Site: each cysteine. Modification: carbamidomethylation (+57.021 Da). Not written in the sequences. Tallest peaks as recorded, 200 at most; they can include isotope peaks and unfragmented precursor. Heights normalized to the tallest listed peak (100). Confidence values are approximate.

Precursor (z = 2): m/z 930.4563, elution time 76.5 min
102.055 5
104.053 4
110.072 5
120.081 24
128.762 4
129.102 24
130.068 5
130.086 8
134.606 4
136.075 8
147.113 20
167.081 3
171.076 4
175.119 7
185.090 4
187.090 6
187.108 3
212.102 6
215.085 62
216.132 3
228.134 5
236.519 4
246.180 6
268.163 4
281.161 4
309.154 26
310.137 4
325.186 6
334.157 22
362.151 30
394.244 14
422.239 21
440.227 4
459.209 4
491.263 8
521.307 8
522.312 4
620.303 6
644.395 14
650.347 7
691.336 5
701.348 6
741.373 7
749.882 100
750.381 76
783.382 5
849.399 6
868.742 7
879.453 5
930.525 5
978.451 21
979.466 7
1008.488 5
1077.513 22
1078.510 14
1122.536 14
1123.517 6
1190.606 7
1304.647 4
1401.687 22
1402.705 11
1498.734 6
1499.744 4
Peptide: (+26)-MGFPPNIVESAAENMVK
Confidence in the match: 0.85
Next best: something unlisted, 0.15
Modifications: an acetaldehyde adduct on the N-terminus
Calculated monoisotopic mass: 1858.8957 Da
Share of listed intensity explained: 80%
Cleavages seen: 13 of 16
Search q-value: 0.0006
Species: Homo sapiens
Order not shown by the fragments: M1-G2, S10-A11, N14-M15
Fragment annotation: imm E at 102.06, imm M at 104.05, imm F at 120.08, y1-H2O at 129.10, a1 at 130.07, y1-NH3 at 130.09, y1 at 147.11, a2 at 187.09, internal PN at 212.10, b2 at 215.09, internal NI at 228.13, y2 at 246.18, internal PPN at 309.15, internal PNI at 325.19, a3 at 334.16, b3 at 362.15, internal PPNI at 422.24, b4 at 459.21, y4 at 491.26, internal PPNIV at 521.31, internal PPNIV iso1 at 522.31, y5 at 620.30, internal PPNIVE at 650.35, y6 at 691.34, y13^2 at 701.35, y14-NH3^2 at 741.37, y14^2 at 749.88, y14^2 iso1 at 750.38, b7 at 783.38, y8 at 849.40, y9 at 978.45, y10 at 1077.51, y10 iso1 at 1078.51, y11 at 1190.61, y12 at 1304.65, y13 at 1401.69, y14 at 1498.73, y14 iso1 at 1499.74

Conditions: Sample origin: Homo sapiens. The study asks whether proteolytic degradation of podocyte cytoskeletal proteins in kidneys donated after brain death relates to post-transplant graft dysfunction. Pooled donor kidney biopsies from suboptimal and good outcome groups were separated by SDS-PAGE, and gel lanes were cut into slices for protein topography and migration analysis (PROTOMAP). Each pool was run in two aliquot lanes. Sample details: run type: fraction series; material: kidney cortex biopsy, pooled; fraction: gel slice 15. Digestion of the proteins employed trypsin. The data come from Q Exactive HF.